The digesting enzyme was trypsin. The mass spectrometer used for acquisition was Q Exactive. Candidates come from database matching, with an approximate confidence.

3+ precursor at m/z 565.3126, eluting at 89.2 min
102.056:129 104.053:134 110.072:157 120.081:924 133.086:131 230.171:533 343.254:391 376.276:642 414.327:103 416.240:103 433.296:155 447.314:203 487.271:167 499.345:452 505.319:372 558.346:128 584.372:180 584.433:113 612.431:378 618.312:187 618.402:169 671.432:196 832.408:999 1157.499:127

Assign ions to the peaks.
102.056 is Imm-E; 104.053 is Imm-M; 230.171 is tag ion; 376.276 is y1; 487.271 is b3; 505.319 is y2; 618.312 is b4; 618.402 is y3; 832.408 is b6

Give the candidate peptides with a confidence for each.
1. (tmt)-EGAMVDMLLEK(tmt), 99%

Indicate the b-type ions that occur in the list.
b3, b4 and b6.

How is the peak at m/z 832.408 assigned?
m/z: 832.408 | Ion: b6 | Description: the first 6 residues (EGAMVD), charge 1+

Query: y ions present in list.
y1, y2 and y3.